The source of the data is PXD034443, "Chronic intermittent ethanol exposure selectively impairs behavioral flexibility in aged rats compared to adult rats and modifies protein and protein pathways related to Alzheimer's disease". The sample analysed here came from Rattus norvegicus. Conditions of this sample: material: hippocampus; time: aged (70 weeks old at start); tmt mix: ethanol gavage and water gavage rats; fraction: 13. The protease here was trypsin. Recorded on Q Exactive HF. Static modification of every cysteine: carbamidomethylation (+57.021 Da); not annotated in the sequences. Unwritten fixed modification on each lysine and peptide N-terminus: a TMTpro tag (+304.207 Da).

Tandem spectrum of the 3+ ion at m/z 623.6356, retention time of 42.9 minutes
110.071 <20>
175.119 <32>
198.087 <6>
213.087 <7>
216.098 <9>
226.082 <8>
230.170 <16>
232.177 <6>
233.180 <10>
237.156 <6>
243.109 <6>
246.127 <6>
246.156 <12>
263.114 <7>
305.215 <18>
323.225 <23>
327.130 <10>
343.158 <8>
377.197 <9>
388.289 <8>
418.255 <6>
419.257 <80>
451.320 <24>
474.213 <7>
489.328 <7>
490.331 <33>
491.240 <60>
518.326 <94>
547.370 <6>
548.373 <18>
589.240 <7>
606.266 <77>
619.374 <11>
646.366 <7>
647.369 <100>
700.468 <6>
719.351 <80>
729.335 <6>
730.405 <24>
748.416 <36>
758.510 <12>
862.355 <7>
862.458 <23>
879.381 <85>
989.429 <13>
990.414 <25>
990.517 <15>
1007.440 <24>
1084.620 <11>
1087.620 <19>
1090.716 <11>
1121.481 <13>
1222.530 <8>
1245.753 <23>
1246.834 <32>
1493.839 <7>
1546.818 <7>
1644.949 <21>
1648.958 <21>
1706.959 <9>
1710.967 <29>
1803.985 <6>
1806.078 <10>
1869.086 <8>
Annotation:
175.119	y1+
198.087	internal TN-H2O
216.098	internal TN
243.109	internal NQ
246.156	y2+
305.215	intact tag
377.197	y3+
419.257	b1+
474.213	y4-NH3+
490.331	a2+
491.240	y4+
518.326	b2+
589.240	y5-NH3+
606.266	y5+
619.374	a3+
647.369	b3+
719.351	y6+
730.405	b4-H2O+
748.416	b4+
862.355	y7-NH3+
862.458	b5+
879.381	y7+
989.429	y8-H2O+
990.414	y8-NH3+
990.517	b6+
1007.440	y8+
1121.481	y9+
1222.530	y10+
Best candidate: NVETNQCLDNMAR
Conf.: very high, 99%
Runners-up: none in contention
Monoisotopic mass: 1867.8841 Da; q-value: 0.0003; Protein's organism: Rattus norvegicus; Residues whose order the peaks leave open: none